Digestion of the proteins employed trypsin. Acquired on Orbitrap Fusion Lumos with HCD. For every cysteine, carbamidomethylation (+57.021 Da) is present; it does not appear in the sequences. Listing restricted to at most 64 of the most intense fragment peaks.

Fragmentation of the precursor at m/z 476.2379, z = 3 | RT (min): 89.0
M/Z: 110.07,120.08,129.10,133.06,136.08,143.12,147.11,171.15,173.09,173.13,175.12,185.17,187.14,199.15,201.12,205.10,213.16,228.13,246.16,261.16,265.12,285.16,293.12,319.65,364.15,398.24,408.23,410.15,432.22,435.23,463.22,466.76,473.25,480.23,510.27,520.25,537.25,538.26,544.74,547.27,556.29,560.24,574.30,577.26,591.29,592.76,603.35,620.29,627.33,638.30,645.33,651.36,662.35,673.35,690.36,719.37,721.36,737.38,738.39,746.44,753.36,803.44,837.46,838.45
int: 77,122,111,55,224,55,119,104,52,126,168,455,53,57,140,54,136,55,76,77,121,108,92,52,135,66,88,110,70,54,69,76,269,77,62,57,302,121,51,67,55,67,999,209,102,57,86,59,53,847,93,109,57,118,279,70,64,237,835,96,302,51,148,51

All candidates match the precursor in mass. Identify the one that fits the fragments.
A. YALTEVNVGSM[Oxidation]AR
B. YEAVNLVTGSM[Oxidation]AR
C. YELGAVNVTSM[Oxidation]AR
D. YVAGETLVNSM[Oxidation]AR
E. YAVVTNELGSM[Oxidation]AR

YEAVNLVTGSM[Oxidation]AR, choice B. b and y ions with a match: 4 for A, 11 for B, 5 for C, 4 for D and 5 for E.

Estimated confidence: 99%
Identified fragments: 175.12 = y1, 246.16 = y2, 480.23 = y4, 537.25 = y5, 638.30 = y6, 319.65 = y6++, 293.12 = b2, 364.15 = b3, 463.22 = b4, 577.26 = b5, 690.36 = b6, 473.25 = y5-CH4SO, 574.30 = y6-CH4SO, 620.29 = y6-H2O, 719.37 = y7-H2O, 560.24 = b5-NH3, 265.12 = a2, 435.23 = a4, 285.16 = int AVN, 398.24 = int AVNL, 136.08 = Y immonium